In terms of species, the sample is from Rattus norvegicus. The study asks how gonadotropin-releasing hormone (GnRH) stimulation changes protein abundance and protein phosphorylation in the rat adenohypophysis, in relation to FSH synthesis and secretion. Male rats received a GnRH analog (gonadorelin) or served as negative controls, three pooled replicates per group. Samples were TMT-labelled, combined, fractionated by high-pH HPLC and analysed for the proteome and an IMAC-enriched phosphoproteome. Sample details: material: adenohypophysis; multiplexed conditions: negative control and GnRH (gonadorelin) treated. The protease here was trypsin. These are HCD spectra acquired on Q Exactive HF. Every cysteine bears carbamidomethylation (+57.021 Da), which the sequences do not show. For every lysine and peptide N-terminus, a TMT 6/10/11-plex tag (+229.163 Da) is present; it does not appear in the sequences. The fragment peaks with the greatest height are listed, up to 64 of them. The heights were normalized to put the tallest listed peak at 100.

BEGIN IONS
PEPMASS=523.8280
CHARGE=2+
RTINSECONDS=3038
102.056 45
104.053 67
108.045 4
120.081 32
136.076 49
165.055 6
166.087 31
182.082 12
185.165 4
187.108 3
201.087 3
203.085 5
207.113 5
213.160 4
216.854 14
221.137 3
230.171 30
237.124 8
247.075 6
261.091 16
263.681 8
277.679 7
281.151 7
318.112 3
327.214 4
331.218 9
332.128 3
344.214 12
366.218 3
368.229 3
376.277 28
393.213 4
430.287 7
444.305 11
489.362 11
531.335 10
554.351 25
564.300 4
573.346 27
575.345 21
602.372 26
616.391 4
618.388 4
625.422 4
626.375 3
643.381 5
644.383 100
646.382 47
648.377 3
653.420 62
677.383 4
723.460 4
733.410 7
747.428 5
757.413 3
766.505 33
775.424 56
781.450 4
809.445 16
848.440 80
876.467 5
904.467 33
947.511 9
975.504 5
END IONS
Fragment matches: 182.082 y1; 281.151 y2; 344.214 b1; 554.351 b3; 653.420 b4; 766.505 b5; 625.422 a4; 136.076 Imm-Y; 230.171 cleaved tag
Putative peptide: NPLVLVY [good, 95%]
Modifications: only the fixed ones
Calculated mass: 1045.6375 Da
Mass error: +3.8 ppm
Intensity explained: 22%
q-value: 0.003
Stretches of unproven order: P2-L3